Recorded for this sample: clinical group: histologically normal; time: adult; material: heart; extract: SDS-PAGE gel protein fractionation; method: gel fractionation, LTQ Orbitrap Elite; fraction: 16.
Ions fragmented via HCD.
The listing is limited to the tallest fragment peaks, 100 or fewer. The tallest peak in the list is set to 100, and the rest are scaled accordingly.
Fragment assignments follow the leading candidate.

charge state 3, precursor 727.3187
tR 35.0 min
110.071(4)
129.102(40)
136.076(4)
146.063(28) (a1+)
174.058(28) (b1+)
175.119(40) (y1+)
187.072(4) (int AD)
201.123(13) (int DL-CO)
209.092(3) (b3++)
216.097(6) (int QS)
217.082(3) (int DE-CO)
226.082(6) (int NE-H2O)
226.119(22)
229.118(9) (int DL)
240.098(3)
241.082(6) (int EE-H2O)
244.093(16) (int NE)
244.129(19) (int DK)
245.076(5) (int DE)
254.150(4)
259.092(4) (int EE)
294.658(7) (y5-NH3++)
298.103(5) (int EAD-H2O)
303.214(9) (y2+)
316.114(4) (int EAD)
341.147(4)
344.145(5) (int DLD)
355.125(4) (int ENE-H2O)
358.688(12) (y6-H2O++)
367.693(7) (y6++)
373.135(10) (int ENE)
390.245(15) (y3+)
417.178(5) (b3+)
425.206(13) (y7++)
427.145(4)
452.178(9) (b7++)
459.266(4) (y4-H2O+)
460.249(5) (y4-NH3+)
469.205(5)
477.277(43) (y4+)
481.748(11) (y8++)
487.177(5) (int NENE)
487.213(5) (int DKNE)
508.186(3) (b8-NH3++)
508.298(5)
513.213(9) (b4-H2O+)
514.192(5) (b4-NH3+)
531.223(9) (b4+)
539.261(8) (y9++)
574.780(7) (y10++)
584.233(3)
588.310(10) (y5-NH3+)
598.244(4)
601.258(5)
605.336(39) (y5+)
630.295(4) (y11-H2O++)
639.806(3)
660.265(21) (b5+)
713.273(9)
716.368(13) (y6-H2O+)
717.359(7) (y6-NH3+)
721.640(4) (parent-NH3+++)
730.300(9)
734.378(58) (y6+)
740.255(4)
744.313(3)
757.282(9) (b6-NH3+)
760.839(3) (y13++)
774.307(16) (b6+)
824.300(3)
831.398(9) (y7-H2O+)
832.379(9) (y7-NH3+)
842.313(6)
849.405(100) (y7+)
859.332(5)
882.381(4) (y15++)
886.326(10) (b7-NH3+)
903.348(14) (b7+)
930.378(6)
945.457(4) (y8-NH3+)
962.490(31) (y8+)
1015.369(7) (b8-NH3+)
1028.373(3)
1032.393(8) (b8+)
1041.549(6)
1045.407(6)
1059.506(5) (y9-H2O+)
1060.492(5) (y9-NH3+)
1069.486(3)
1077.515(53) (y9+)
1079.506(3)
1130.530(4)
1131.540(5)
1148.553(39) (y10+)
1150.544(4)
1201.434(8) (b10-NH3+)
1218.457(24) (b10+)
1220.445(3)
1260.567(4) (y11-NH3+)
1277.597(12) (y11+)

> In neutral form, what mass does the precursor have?
The m/z less the proton mass (1.00728), all multiplied by 3, is 2178.934 Da.

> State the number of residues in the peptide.
It contains 18 residues.

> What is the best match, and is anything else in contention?
(+42.01)-MDKNENEEADLDEQSSKR
Reliability: 0.99
Next best: n/a

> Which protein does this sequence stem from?
Protein phosphatase 1 regulatory subunit 12B (PPP1R12B, O60237), residues 775 to 792.